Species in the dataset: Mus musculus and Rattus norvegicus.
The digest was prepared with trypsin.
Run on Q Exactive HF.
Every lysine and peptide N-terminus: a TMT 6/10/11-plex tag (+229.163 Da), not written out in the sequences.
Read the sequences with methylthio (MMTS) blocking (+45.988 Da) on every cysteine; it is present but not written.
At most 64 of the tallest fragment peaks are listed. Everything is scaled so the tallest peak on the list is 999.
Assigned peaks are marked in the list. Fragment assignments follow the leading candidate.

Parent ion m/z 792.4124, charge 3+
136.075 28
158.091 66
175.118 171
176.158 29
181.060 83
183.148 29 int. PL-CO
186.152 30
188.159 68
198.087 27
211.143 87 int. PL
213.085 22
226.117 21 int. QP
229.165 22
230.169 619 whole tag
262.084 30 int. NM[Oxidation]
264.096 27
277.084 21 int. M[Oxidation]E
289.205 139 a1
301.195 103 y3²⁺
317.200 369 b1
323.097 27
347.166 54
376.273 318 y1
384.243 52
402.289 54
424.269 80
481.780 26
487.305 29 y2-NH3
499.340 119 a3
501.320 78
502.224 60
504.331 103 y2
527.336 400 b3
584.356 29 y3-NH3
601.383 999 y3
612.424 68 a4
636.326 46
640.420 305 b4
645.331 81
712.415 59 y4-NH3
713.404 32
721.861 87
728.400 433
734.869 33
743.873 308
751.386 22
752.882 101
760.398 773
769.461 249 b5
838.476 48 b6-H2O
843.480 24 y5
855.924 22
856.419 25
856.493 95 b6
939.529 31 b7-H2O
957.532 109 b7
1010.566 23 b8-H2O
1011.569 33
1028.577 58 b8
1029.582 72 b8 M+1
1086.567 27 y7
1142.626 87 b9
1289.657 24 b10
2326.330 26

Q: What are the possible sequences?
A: SPLIESTANM[Oxidation]ENNQPQK [99%]

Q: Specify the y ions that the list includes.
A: y1, y2, y3, y5 and y7.